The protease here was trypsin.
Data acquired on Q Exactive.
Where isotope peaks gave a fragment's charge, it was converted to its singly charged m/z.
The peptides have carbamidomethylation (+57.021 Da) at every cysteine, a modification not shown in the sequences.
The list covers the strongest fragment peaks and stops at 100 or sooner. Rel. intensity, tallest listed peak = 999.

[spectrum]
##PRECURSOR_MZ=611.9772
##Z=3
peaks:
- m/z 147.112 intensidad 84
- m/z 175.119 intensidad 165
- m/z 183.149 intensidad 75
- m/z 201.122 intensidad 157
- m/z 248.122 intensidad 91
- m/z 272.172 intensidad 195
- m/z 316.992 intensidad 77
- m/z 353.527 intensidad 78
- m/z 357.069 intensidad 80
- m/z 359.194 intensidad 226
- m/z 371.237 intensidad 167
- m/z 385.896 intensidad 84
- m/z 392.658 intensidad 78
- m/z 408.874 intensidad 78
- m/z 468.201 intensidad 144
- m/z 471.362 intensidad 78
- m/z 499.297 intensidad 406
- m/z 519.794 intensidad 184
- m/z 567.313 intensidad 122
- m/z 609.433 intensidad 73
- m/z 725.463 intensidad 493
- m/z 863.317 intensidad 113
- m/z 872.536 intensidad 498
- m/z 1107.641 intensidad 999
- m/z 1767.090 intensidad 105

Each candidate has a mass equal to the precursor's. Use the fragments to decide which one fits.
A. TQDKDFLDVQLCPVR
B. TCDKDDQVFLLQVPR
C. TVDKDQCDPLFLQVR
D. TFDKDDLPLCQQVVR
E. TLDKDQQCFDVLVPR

Choose B, TCDKDDQVFLLQVPR. Matched b and y ions per candidate: 2 for A, 7 for B, 3 for C, 1 for D and 3 for E.

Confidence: almost certain, 99%
Matched peaks: 175.119 [y1]; 272.172 [y2]; 371.237 [y3]; 499.297 [y4]; 725.463 [y6]; 872.536 [y7]; 863.317 [b7]